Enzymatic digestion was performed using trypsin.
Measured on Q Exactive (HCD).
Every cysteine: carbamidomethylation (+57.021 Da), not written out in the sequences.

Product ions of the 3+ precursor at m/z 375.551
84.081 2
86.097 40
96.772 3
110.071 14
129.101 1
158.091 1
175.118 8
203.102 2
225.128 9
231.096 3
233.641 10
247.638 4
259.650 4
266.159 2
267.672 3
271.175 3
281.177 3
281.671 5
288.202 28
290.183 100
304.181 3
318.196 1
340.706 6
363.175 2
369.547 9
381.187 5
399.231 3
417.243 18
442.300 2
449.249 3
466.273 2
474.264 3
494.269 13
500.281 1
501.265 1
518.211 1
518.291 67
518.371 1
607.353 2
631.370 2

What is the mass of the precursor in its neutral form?
1123.631 Da = 3 × (m/z − 1.00728).

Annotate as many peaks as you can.
y1 +R: 175.118
y2 +I: 288.202
y3 +E: 417.243
y4 +T: 518.291
y4^2+: 259.650
y5 +I: 631.370
b2 +HK: 266.159
b3 +D: 381.187
b4 +L: 494.269
b4^2+: 247.638
b5 +I: 607.353
b5^2+: 304.181
y1-NH3: 158.091
y2-NH3: 271.175
y3-H2O: 399.231
y4-H2O: 500.281
y4-NH3: 501.265
b3-H2O: 363.175
a4: 466.273
p-H2O^3+: 369.547
TE-CO internal: 203.102
TE internal: 231.096
imm K-NH3: 84.081
imm L/I: 86.097
imm H: 110.071

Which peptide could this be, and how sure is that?
HKDLITEIR 99%

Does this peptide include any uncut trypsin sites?
Missed cleavages: 1; C-terminal to K2.

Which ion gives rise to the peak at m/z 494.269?
At m/z 494.269: b4, corresponding to the first 4 residues (HKDL), charge 1+.

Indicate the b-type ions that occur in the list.
b2, b3, b4 and b5.

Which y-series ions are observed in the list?
y1, y2, y3, y4 and y5.